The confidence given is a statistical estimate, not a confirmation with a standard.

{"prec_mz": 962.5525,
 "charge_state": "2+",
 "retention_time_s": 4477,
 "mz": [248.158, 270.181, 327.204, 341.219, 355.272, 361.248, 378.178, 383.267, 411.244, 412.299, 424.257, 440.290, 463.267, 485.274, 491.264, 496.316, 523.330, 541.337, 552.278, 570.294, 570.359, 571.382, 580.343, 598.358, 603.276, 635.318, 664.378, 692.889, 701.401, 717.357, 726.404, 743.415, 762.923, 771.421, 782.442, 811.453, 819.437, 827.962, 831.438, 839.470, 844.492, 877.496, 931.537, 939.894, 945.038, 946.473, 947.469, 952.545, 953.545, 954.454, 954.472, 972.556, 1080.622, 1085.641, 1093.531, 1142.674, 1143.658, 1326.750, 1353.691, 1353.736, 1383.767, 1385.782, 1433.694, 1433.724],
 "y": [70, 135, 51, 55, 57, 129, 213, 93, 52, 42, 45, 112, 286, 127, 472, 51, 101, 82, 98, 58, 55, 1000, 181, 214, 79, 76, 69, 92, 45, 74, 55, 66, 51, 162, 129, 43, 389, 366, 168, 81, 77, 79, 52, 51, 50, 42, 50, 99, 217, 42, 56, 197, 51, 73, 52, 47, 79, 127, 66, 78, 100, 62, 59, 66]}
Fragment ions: [(248.158, "y2"), (361.248, "y3"), (571.382, "y5"), (1085.641, "y9"), (1142.674, "y10"), (1326.750, "y12"), (1383.767, "y13"), (771.421, "y15++"), (827.962, "y16++"), (877.496, "y17++"), (270.181, "b3"), (383.267, "b4"), (440.290, "b5"), (541.337, "b6"), (598.358, "b7"), (782.442, "b9"), (839.470, "b10"), (1353.736, "b14"), (762.923, "y15-NH3++"), (819.437, "y16-NH3++"), (523.330, "b6-H2O"), (580.343, "b7-H2O"), (1433.724, "b15-NH3"), (355.272, "a4"), (570.359, "a7"), (953.545, "prec-H2O++"), (341.219, "internal-AVIG")]
Top candidate: VAVIGTGPSGVQC(+71.04)IPIITK (0.70)
Precursor neutral mass: 1923.090 Da

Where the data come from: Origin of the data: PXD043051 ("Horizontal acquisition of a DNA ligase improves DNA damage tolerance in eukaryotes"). The analysed material came from Adineta vaga. Recorded for this sample: material: whole animal soluble protein extract. Digestion of the proteins employed trypsin. MS used: timsTOF Pro.